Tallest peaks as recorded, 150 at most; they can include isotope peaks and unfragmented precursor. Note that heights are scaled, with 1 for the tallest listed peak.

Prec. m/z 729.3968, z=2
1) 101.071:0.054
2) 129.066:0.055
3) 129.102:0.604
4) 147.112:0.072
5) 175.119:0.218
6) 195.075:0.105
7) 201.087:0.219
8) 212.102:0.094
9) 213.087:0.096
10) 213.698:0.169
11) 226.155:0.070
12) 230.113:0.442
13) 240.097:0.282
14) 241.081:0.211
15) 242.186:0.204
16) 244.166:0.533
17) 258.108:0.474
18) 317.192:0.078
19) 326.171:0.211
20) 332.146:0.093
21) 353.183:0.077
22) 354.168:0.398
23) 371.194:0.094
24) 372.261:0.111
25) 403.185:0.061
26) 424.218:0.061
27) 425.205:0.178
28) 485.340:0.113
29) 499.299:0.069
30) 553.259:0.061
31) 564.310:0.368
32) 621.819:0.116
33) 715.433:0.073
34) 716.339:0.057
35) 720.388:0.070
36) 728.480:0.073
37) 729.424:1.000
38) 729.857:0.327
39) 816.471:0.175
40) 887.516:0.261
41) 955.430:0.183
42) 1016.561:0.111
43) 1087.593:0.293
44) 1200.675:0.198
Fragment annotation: {"147.112": "y1", "244.166": "y2", "372.261": "y3", "485.340": "y4", "715.433": "y6", "816.471": "y7", "887.516": "y8", "1016.561": "y9", "1087.593": "y10", "1200.675": "y11", "258.108": "b2", "371.194": "b3", "129.102": "y1-H2O", "226.155": "y2-H2O", "240.097": "b2-H2O", "241.081": "b2-NH3", "353.183": "b3-H2O", "354.168": "b3-NH3", "424.218": "b4-H2O", "425.205": "b4-NH3", "553.259": "b5-H2O", "955.430": "b9-H2O", "101.071": "a1", "230.113": "a2", "720.388": "precursor-H2O²⁺", "201.087": "internal AE", "242.186": "internal LK", "332.146": "internal TTE", "403.185": "internal EATT"}
Assignment: QEIAEATTELKPK
How sure: 99%
Mods: none; Calculated mass: 1456.7773 Da; Precursor error: +1.2 ppm; Bond coverage: 10 of 12; Measured neutral mass: 1456.779 Da

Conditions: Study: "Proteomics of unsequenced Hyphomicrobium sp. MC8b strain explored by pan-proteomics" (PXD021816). The sample material stems from Hyphomicrobium sp. MC8b. Conditions of this sample: strain: MC8b; material: cells; medium: mineral minimal medium; time: exponential phase; genome: PRJEB40967. Protease for the digest: trypsin. Acquired on Q Exactive HF.